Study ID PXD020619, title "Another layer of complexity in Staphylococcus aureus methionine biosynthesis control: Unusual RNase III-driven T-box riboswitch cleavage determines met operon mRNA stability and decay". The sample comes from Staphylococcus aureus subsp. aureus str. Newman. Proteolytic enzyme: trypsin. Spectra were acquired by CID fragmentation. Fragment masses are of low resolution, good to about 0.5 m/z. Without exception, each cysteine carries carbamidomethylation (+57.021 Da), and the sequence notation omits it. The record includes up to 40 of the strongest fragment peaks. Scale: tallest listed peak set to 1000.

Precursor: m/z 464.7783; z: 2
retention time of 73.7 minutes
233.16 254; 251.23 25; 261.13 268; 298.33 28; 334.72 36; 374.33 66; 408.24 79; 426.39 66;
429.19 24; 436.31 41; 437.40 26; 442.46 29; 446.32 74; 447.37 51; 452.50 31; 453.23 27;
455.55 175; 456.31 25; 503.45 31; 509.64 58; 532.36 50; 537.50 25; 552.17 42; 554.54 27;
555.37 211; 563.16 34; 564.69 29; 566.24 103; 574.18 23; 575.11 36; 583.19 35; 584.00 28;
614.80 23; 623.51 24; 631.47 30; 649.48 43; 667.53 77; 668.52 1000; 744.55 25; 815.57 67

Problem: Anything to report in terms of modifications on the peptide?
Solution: Yes, this peptide carries a heavy SILAC label on R7.

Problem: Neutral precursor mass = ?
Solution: 927.542 Da, from (m/z − 1.00728) × 2.

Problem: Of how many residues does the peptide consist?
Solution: It has 7 residues.

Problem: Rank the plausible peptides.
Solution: IFIEQIR[Label:13C(6)15N(4)]
Certainty: 99%

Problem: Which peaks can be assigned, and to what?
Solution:
- y2, 298.33
- y3, 426.39
- y4, 555.37
- y5, 668.52
- y6, 815.57
- b2, 261.13
- b3, 374.33
- b4, 503.45
- b5, 631.47
- b6, 744.55
- a2, 233.16
- p-H2O(2+), 455.55

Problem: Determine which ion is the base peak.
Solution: The peak at m/z 668.52 is assigned to y5, which represents the last 5 residues (IEQIR), charge 1+.